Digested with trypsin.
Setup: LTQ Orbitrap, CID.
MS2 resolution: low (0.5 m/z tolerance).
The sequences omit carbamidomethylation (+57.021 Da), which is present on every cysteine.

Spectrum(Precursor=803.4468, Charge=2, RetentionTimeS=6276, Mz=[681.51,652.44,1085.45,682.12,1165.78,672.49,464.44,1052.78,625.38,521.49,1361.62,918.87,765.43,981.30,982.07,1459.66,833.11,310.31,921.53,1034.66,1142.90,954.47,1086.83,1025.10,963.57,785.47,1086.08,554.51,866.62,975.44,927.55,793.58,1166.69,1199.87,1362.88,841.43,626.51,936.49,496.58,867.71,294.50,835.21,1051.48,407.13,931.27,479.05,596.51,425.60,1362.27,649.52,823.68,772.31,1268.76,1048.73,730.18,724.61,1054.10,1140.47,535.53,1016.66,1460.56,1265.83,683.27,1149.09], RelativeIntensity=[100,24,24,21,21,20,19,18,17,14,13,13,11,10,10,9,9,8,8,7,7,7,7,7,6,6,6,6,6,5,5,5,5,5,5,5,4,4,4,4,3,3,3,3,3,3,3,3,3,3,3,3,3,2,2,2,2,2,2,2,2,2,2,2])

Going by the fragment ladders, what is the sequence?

Taking the precursor at m/z 803.4468 with its charge of 2+, we get a neutral mass of 1604.879 Da.

y series, C-terminal residue first, counted from water plus a proton (19.018):
y ion 407.13: +388.11 = residues left unassigned
y ion 464.44: +57.31 = G
y ion 521.49: +57.05 = G
y ion 652.44: +130.95 = M
y ion 765.43: +112.99 = L/I
y ion 866.62: +101.19 = T
y ion 981.30: +114.68 = D
y ion 1052.78: +71.48 = A
y ion 1165.78: +113.00 = L/I
y ion 1361.62: +195.84 = a gap that fits P + V (order open)
How far from the last y ion to MH+? 244.27 = a gap that fits D + E, or F + P, or L/I + M, or M(+15.99) + P (order open)

In the b series, reading runs from the N-terminus and begins at a proton (1.007):
b ion 554.51: +553.50 = residues left unassigned
b ion 625.38: +70.87 = A
b ion 841.43: +216.05 = a gap that fits D + T, or E + S (order open)
b ion 954.47: +113.04 = L/I
b ion 1085.45: +130.98 = M
b ion 1459.66: +374.21 = residues left unassigned
MH+ less water exceeds the last b ion by 128.22, corresponding to K/Q

The complement of y 407.13 lies 259.90 from b 1459.66: a gap that fits E + M, or F + L/I, or L/I + M(+15.99), or P + Y (order open)

These steps get as far as [244.27 Da][195.84 Da]LADTLMGG[259.90 Da](K/Q), leaving the gaps open. Read L as L or I.

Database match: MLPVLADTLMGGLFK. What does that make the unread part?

ML accounts for the 244.27 gap (calc. 244.125).
PV accounts for the 195.84 gap (calc. 196.121).
LF accounts for the 259.90 gap (calc. 260.152).
Its calculated mass is 1604.867 Da, and the precursor gives 1604.879.

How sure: very strong, 99%
Assigned peaks:
407.13 → y3+
464.44 → y4+
521.49 → y5+
652.44 → y6+
765.43 → y7+
866.62 → y8+
981.30 → y9+
1052.78 → y10+
1165.78 → y11+
1361.62 → y13+
681.51 → y13++
554.51 → b5+
625.38 → b6+
841.43 → b8+
954.47 → b9+
1085.45 → b10+
1459.66 → b14+
963.57 → y9-H2O+
1034.66 → y10-H2O+
672.49 → y13-H2O++
936.49 → b9-H2O+
626.51 → b6+ isotope
867.71 → y8+ isotope
1166.69 → y11+ isotope
1460.56 → b14+ isotope